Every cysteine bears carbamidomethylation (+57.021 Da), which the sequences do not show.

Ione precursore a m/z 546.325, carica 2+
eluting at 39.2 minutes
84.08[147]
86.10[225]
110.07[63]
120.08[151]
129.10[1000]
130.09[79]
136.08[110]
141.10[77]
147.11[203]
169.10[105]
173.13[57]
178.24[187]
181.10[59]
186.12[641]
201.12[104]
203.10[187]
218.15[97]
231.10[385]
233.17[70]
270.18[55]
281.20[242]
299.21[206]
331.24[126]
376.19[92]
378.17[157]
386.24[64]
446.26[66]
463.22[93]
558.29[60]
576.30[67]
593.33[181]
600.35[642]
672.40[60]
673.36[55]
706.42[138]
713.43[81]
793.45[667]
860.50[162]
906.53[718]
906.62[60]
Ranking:
1. GKLSIFDIAK (prob. 99%)
Explained intensity: 68%
Cleavages seen: 8 of 9
Measured neutral mass: 1090.635 Da
Residues the ladder does not order: G1-K2
Peak identities: y1-H2O (129.10); y8 (906.53); y7 (793.45); b2 (186.12); b3-H2O (281.20); Imm-L/I (86.10); b3 (299.21); y1 (147.11); y5 (593.33); Imm-F (120.08); Imm-K-NH3 (84.08); y6 (706.42); y3 (331.24); b2-NH3 (169.10); y2-NH3 (201.12); y2 (218.15); internal-SIFD (463.22); internal-IFD (376.19); y1-NH3 (130.09); y5-NH3 (576.30); y4 (446.26); b4 (386.24)

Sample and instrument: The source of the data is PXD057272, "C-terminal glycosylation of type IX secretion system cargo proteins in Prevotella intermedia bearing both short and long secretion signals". Species of origin: Prevotella intermedia ATCC 25611 = DSM 20706. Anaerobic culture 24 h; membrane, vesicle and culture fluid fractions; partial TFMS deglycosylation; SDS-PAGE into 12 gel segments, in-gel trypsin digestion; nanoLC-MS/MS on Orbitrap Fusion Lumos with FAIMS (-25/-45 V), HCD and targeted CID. Sample details: strain: ATCC 25611; medium: brain-heart infusion and tryptic soy broth with hemin, vitamin K and cysteine; time: 24 h growth. Peptides were generated by digestion with trypsin. For these measurements the instrument was Orbitrap Fusion Lumos and fragmentation was done by HCD.